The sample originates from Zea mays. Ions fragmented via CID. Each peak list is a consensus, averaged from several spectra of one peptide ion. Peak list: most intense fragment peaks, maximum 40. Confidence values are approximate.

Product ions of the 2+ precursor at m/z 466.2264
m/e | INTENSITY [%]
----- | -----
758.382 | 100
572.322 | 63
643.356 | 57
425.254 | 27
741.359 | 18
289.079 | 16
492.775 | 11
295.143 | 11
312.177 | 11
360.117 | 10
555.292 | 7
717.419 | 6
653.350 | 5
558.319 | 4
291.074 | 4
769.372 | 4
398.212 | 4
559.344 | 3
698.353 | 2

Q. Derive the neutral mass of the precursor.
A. From (m/z − 1.00728) × 2 we get 930.438 Da.

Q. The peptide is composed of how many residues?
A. Length: 7 residues.

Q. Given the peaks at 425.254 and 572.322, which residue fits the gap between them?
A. The gap equals 147.068 and corresponds to phenylalanine (F), which has a residue mass of 147.068.

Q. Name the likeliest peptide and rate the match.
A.
1. [Acetyl]-MDAFLHR (confident, 99%)

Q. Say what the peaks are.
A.
ion	m/z
y2	312.18
y3	425.25
y4	572.32
y5	643.36
y6	758.38
b2	289.08
b3	360.12
y2-NH3	295.14
y4-NH3	555.29
y6-NH3	741.36
internal-FLH	398.21

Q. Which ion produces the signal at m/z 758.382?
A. The annotation at m/z 758.382 is y6, which stands for the last 6 residues (DAFLHR), charge 1+.

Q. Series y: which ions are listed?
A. y2, y3, y4, y5 and y6.